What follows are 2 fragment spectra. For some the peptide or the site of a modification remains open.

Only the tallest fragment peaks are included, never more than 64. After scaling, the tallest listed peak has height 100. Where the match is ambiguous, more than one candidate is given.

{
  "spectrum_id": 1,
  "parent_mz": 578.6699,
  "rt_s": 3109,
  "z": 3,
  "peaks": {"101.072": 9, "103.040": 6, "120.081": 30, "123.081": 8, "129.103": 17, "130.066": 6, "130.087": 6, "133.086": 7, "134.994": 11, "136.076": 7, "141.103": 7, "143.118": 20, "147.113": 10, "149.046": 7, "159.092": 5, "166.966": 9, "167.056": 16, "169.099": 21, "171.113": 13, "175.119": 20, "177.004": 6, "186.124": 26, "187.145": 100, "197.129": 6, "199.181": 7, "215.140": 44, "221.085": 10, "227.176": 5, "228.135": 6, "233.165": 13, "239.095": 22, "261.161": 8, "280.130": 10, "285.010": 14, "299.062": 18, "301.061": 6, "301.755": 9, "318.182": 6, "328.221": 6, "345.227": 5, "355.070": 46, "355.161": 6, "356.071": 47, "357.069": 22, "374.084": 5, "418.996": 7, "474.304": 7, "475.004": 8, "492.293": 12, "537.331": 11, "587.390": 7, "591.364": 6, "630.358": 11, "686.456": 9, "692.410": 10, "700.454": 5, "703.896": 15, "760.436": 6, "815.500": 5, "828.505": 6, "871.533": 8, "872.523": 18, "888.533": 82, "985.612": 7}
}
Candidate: TLLFGEK[Carbamidomethyl]PVTVFGIR [leaning]; else TLLFGE[Carbamidomethyl]KPVTVFGIR [doubtful]
Annotated peaks for the first candidate: 175.119 [y1], 345.227 [y3], 492.293 [y4], 591.364 [y5], 692.410 [y6], 888.533 [y8], 537.331 [y9(2+)], 630.358 [y11(2+)], 703.896 [y12(2+)], 760.436 [y13(2+)], 215.140 [b2], 328.221 [b3], 197.129 [b2-H2O], 187.145 [a2], 318.182 [internal LFG], 120.081 [imm. F]

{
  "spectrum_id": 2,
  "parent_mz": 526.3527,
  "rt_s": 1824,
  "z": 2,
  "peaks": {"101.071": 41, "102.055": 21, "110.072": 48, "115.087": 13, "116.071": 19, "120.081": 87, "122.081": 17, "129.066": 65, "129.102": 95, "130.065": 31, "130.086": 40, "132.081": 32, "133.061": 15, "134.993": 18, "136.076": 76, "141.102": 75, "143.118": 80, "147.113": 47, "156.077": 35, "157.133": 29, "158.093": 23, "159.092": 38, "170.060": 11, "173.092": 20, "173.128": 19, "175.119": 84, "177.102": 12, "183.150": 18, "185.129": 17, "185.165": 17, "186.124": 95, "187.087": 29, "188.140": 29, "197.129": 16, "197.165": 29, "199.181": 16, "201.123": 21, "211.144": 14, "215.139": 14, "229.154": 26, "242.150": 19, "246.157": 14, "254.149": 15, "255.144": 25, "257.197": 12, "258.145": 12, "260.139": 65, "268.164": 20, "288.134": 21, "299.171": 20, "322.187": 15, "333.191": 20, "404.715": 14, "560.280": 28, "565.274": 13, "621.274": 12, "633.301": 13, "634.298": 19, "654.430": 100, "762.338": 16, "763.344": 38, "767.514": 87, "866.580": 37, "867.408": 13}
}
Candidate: K[Carbamidomethyl]VLPAVIVR [tentative]; else [Carbamidomethyl]-KVLPAVIVR [tentative]
Annotated peaks for the first candidate: 175.119 [y1], 654.430 [y6], 767.514 [y7], 866.580 [y8], 158.093 [y1-NH3], 268.164 [b2-NH3], 257.197 [a2]

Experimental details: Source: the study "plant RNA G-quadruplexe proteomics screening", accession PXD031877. In terms of species, the sample is from Arabidopsis thaliana. Experimental condition: material: 7-day-old seedling lysate. Proteins were digested with trypsin. Spectra were acquired on Q Exactive HF-X.